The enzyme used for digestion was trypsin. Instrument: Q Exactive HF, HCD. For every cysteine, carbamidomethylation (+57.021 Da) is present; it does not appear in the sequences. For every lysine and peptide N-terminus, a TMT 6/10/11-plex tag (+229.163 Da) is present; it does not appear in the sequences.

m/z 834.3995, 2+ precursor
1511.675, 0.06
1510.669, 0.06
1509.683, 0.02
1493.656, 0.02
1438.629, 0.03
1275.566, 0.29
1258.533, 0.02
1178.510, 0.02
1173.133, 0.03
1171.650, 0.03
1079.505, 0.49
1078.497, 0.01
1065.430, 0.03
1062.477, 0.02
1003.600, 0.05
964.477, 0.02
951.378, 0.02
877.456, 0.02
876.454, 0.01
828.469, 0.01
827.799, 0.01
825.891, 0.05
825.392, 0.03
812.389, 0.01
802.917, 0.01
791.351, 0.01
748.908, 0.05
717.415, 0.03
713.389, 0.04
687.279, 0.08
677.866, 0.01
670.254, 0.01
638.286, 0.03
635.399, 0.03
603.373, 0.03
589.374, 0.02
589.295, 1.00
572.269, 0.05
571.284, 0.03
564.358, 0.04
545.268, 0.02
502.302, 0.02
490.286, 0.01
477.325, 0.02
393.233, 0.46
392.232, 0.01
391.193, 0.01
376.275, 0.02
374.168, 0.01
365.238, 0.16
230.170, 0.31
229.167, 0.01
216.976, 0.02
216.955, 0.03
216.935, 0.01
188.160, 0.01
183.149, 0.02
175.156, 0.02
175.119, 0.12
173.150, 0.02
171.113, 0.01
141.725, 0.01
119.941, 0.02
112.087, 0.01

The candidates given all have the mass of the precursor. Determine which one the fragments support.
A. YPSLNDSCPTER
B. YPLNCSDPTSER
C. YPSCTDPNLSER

Best fit: B
The matched b and y ions number 7 for A, 15 for B and 8 for C.

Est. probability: 0.99
Peaks accounted for: 112.087 [immonium R-NH3] | 175.119 [y1] | 230.170 [cleaved tag] | 365.238 [a1] | 374.168 [y3-NH3] | 391.193 [y3] | 393.233 [b1] | 490.286 [b2] | 571.284 [y5-H2O] | 572.269 [y5-NH3] | 589.295 [y5] | 603.373 [b3] | 638.286 [y11^2] | 687.279 [internal PLNCSD] | 717.415 [b4] | 791.351 [y7] | 825.392 [precursor-H2O^2] | 825.891 [precursor-NH3^2] | 951.378 [y8] | 964.477 [b6] | 1062.477 [b7-NH3] | 1065.430 [y9] | 1079.505 [b7] | 1178.510 [y10] | 1258.533 [y11-NH3] | 1275.566 [y11]